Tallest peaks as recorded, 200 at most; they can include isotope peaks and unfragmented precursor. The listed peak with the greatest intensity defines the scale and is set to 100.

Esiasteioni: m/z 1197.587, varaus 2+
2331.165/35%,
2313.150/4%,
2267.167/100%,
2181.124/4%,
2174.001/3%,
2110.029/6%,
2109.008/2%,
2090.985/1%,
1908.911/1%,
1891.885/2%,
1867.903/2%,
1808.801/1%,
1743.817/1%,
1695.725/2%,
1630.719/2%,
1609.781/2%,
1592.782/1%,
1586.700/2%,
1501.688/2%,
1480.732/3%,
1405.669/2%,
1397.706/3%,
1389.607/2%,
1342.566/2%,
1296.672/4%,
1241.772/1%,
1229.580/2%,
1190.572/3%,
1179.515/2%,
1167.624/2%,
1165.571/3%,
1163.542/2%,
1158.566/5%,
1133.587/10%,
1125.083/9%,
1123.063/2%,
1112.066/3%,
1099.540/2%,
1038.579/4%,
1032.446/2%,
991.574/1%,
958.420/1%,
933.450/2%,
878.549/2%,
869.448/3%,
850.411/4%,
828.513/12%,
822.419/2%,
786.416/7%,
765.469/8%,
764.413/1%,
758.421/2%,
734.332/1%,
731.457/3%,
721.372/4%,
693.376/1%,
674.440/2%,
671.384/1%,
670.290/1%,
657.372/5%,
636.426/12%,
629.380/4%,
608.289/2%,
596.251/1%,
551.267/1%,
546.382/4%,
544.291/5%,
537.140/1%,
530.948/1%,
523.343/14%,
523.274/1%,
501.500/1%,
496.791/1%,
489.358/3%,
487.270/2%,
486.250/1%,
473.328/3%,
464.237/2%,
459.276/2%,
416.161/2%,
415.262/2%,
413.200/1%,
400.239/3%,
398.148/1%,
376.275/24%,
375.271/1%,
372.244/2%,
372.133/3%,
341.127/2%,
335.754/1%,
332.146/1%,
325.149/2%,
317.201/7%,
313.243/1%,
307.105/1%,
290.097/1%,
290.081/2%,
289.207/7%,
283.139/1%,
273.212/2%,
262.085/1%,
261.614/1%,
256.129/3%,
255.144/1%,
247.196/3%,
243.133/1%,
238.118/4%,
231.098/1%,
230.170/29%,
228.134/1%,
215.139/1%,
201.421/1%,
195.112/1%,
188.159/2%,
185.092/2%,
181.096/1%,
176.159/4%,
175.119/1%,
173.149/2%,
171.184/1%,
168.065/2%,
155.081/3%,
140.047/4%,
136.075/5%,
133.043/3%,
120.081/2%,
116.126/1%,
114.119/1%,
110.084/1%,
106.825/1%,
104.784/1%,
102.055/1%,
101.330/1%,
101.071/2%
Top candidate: (tmt)-SM(ox)SGIEM(ox)TEEC(cam)IELFK(tmt) (confident)
Mods: a TMT 6/10/11-plex tag on the N-terminus, oxidation on M2, oxidation on M7, carbamidomethylation on C11 and a TMT 6/10/11-plex tag on K16
Intensity explained: 32%
Bonds covered: 15 of 15
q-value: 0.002
Protein: ADF-H domain-containing protein (NEMVEDRAFT_v1g236760, A7RYS8)
Taxon: Nematostella vectensis
Annotated peaks:
102.055 imm E
120.081 imm F
133.043 imm C(cam)
230.170 tag ion
289.207 a1
317.201 b1
376.275 y1
400.239 b2-CH4SO
464.237 b2
487.270 b3-CH4SO
523.274 a3
523.343 y2
544.291 b4-CH4SO
551.267 b3
608.289 b4
636.426 y3
657.372 b5-CH4SO
693.376 a5
721.372 b5
765.469 y4
786.416 b6-CH4SO
822.419 a6
850.411 b6
878.549 y5
933.450 b7-CH4SO
1038.579 y6
1163.542 b9-CH4SO
1167.624 y7
1296.672 y8
1397.706 y9

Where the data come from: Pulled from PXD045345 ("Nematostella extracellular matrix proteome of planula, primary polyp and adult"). Species sampled: Nematostella vectensis. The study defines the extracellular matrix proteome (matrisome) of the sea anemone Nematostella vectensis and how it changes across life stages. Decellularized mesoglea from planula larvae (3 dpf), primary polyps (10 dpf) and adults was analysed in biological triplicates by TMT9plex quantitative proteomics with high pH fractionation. Enzymatic digestion was performed using trypsin. Tandem mass spectra were obtained on Q Exactive.